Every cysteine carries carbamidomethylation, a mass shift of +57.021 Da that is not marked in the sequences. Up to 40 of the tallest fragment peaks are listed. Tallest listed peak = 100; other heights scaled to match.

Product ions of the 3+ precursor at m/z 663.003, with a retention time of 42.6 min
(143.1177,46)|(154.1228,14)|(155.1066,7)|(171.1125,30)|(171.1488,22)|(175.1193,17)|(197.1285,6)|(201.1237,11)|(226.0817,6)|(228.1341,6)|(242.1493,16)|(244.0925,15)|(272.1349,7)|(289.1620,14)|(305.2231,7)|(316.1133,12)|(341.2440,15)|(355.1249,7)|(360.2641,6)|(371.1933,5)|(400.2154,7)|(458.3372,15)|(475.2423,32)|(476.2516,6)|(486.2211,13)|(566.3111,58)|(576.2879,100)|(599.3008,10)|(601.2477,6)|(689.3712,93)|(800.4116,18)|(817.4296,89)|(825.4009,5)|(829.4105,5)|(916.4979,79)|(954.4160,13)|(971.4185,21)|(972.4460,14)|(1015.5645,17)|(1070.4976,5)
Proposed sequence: GLAEDIENEVVQITWNR with an M+1 precursor - fairly high, 90%
Chemical formula: C86H136N24O30 | Backbone bonds with an ion: 13 of 16 | From protein: 116 kDa U5 small nuclear ribonucleoprotein component (EFTUD2, Q15029) | Location: 695-711 | Species: Homo sapiens | Residues the ladder does not order: G1-L2, E7-E9
Peak assignments: 576.2879 -> y4+; 689.3712 -> y5+; 817.4296 -> y6+; 916.4979 -> y7+; 143.1177 -> a2+; 475.2423 -> y3+; 171.1125 -> b2+; 971.4185 -> b9+; 800.4116 -> y6-NH3+; 175.1193 -> y1+; 1015.5645 -> y8+; 242.1493 -> b3+; 244.0925 -> internal EN; 289.1620 -> y2+; 486.2211 -> b5+; 316.1133 -> internal AED; 599.3008 -> b6+; 400.2154 -> y6-H2O++; 272.1349 -> y2-NH3+; 228.1341 -> internal VQ; 226.0817 -> internal EN-H2O; 1070.4976 -> b10+; 371.1933 -> b4+

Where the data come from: Species sampled: Homo sapiens. Sample conditions: material: extracellular vesicles from monocyte-derived macrophages. Peptides were generated by digestion with trypsin. Fragmented using HCD.